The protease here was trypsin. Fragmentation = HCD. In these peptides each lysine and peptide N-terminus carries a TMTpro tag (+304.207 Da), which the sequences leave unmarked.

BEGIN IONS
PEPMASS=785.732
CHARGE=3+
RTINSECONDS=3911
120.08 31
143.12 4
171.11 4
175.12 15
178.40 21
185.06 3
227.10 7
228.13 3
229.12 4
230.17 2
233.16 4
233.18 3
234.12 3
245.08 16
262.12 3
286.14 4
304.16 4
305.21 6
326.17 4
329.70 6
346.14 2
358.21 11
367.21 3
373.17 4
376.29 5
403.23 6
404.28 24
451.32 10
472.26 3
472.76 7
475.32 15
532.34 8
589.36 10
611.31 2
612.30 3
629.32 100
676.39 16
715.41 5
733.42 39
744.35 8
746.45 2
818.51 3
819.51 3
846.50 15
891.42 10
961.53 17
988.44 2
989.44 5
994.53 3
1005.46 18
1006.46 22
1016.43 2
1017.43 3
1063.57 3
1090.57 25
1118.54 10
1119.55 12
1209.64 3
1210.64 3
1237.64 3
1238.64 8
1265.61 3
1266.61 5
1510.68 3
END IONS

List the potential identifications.
VAGGSGLDEFINFDPEVER
Assignment confidence: almost certain

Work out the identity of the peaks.
175.12  y1+ +R
304.16  y2+ +E
403.23  y3+ +V
629.32  y5+ +PE
744.35  y6+ +D
891.42  y7+ +F
1005.46  y8+ +N
1118.54  y9+ +I
1265.61  y10+ +F
404.28  b1+ +V
475.32  b2+ +A
532.34  b3+ +G
589.36  b4+ +G
676.39  b5+ +S
733.42  b6+ +G
846.50  b7+ +L
961.53  b8+ +D
1090.57  b9+ +E
1237.64  b10+ +F
611.31  y5-H2O+
612.30  y5-NH3+
988.44  y8-NH3+
715.41  b6-H2O+
376.29  a1+
818.51  a7+
1209.64  a10+
143.12  internal GL-CO
171.11  internal GL
227.10  internal PE
228.13  internal IN
229.12  internal LD
234.12  internal NF-CO
245.08  internal DE
262.12  internal NF
286.14  internal GLD
326.17  internal PEV
373.17  internal SGLD
120.08  immonium F
305.21  tag ion
819.51  a7+ isotope
1006.46  y8+ isotope
1119.55  y9+ isotope
1210.64  a10+ isotope

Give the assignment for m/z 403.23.
m/z 403.23 corresponds to y3+, i.e. the last 3 residues (VER), charge 1+.